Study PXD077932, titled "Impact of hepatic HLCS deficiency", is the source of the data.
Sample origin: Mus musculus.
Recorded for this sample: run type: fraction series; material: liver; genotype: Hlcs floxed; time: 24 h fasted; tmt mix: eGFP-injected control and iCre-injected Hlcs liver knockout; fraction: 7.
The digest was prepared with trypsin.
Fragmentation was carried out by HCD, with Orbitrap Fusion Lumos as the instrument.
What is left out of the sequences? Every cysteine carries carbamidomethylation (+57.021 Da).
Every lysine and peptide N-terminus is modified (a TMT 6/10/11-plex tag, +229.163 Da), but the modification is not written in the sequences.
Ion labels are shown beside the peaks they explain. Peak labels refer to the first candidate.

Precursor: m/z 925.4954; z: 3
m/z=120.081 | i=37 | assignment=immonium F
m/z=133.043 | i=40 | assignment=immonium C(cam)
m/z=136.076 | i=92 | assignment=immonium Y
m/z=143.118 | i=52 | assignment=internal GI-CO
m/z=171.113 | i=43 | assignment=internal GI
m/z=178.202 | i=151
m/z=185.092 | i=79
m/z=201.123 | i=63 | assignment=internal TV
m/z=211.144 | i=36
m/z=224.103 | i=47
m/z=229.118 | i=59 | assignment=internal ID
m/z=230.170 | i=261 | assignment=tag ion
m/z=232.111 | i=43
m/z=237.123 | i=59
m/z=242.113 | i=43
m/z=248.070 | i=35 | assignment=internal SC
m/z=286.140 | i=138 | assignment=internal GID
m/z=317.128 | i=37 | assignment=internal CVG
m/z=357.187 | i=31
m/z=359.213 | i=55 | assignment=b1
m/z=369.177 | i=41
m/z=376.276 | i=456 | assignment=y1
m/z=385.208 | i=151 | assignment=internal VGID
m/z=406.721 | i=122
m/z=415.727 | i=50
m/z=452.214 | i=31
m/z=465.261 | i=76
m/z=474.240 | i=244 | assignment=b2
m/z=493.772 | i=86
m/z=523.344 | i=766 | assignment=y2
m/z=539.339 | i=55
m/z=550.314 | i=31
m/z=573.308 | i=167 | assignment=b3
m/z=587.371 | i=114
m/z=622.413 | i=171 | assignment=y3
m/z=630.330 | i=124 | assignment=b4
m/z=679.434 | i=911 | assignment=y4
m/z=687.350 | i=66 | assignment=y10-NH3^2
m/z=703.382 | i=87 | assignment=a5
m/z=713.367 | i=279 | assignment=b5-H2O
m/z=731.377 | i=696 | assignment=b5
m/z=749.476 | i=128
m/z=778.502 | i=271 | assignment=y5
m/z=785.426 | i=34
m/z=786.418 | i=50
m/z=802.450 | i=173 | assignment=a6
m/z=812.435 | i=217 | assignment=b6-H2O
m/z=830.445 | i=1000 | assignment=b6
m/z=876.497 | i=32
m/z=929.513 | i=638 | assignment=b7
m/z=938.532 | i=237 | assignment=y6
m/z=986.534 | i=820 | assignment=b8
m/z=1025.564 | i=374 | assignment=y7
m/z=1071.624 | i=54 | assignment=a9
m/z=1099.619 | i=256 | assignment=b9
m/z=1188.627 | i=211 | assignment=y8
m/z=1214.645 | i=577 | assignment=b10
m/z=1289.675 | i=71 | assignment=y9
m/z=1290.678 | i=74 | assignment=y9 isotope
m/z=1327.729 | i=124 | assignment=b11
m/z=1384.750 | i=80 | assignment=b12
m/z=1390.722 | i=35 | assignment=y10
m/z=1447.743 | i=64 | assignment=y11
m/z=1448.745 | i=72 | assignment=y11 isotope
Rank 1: EDVGTVVGIDLGTTYSCVGVFK - 0.99
PTMs: only the fixed ones; Formula: C118[13C]8H202N26[15N]2O39S; Precursor error: +1.1 ppm; Bond coverage: 21 of 21; Source protein: Endoplasmic reticulum chaperone BiP (Hspa5, P20029); Protein's organism: Mus musculus